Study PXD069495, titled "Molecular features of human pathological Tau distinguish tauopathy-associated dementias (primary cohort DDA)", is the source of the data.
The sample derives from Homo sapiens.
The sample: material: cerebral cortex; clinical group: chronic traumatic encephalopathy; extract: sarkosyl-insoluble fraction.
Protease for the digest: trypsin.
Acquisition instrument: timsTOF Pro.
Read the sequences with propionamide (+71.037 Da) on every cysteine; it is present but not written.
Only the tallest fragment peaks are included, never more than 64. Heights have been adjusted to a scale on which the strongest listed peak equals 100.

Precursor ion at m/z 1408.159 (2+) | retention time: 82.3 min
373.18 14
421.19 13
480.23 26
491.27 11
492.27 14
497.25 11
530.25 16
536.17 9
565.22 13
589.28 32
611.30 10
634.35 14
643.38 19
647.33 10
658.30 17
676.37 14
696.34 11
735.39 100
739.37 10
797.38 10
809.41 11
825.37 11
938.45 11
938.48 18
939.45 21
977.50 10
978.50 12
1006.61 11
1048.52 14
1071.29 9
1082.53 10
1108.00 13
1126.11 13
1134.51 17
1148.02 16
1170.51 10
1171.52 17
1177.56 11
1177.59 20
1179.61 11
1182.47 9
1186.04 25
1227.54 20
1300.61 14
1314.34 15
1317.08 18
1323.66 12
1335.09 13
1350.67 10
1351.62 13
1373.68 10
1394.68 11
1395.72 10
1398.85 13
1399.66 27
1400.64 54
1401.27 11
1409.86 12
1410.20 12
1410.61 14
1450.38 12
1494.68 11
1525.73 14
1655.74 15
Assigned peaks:
491.27  y4
735.39  y6
977.50  y8
1048.52  y9
1177.56  y10
939.45  y17++
1351.62  y24++
696.34  b6
825.37  b7
938.45  b8
1082.53  b10
1323.66  b12
1394.68  b13
1177.59  b11-H2O
797.38  a7
1399.66  p-NH3++
589.28  int(PFCAV)
978.50  y8 isotope
Candidate: IAFNSYELGSLQAEDEANQPFCAVK
Confidence: 0.99
PTMs: only the fixed ones
Theoretical neutral mass: 2814.3171 Da
Share of listed intensity explained: 34%
Cleavages seen: 12 of 24
Source protein: Protein kinase C delta type (PRKCD, Q05655)
Residues: 7-31
Taxon: Homo sapiens
Order not shown by the fragments: A2-Y6, G9-S10, L11-Q12, E14-D15, N18-Q19, P20-F21, C22-K25